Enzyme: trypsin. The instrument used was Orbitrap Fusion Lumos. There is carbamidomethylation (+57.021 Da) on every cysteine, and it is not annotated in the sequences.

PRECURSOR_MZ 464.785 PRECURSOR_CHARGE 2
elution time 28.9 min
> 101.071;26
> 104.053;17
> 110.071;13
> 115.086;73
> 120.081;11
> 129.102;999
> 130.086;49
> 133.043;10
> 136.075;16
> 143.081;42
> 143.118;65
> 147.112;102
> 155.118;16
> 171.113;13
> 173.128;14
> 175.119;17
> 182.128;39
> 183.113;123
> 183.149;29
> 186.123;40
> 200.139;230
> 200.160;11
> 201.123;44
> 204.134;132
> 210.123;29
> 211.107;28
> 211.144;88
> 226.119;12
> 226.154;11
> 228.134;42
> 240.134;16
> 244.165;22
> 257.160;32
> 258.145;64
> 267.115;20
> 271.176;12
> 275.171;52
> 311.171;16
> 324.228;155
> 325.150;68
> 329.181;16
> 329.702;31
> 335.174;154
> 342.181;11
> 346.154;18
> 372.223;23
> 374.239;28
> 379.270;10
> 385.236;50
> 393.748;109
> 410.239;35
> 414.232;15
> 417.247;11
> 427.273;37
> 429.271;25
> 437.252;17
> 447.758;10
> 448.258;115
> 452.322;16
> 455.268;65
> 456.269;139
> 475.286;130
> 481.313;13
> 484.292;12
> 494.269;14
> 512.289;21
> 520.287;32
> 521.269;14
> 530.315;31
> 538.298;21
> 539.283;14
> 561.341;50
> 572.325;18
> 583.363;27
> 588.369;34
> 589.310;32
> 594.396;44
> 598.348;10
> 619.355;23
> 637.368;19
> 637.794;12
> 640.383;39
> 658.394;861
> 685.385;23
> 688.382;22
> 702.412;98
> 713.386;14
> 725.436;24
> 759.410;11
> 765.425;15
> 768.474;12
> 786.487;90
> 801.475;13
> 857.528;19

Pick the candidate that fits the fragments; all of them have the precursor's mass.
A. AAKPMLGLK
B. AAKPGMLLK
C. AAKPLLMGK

C. b and y ions matched in the spectrum: 10 for A, 10 for B and 16 for C.

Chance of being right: 0.99
Peak labels: y1-H2O = 129.102, y6 = 658.394, int PLL = 324.228, y3 = 335.174, precursor-NH3²⁺ = 456.269, y2 = 204.134, y4 = 448.258, y7²⁺ = 393.748, y1 = 147.112, y7 = 786.487, a2 = 115.086, int PLLM = 455.268, y7-NH3²⁺ = 385.236, y5 = 561.341, y1-NH3 = 130.086, b6 = 594.396, b2 = 143.081, y2-H2O = 186.123, y6²⁺ = 329.702, y8²⁺ = 429.271, b7 = 725.436, int PLLMG = 512.289, y8 = 857.528, imm(M) = 104.053, int KPLL = 452.322, b8-NH3 = 765.425, b5 = 481.313, b3 = 271.176